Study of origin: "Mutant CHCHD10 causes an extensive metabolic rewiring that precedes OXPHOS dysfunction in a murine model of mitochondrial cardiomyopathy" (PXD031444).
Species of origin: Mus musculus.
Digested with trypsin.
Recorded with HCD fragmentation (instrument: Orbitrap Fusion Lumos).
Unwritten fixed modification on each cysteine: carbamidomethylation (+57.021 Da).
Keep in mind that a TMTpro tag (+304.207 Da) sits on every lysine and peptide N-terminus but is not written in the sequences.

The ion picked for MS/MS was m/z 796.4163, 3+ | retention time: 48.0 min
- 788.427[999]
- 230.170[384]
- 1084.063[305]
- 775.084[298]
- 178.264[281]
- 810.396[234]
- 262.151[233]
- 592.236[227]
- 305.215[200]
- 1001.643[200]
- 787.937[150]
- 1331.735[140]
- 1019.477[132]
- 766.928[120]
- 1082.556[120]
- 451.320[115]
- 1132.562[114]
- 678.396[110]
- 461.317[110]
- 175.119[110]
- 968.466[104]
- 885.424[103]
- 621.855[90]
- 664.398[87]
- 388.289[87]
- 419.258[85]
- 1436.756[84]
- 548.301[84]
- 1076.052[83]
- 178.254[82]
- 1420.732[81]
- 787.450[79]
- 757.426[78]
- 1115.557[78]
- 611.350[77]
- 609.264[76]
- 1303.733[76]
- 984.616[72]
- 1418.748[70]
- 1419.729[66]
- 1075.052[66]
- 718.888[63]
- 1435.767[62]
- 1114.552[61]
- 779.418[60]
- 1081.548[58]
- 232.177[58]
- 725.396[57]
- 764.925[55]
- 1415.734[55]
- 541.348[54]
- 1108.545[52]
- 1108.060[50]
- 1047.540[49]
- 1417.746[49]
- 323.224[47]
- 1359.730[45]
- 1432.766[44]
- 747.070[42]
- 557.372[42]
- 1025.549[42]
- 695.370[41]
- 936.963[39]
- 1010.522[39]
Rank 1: NEFDKLM[Oxidation]CNCK
How sure: good
Theoretical neutral mass: 2386.2265 Da | Share of listed intensity explained: 22% | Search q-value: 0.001 | From protein: Laminin subunit gamma-1 (Lamc1, P02468) | Protein positions: 296-306 | Organism: Mus musculus | Order not shown by the fragments: none
Fragment matches: 305.215 -> whole tag, 419.258 -> b1, 451.320 -> y1, 548.301 -> b2, 611.350 -> y2, 621.855 -> b5++, 678.396 -> b6++, 695.370 -> b3, 725.396 -> y3, 775.084 -> precursor-CH4SO+++, 810.396 -> b4, 885.424 -> y4, 968.466 -> y5-CH4SO, 1081.548 -> y6-CH4SO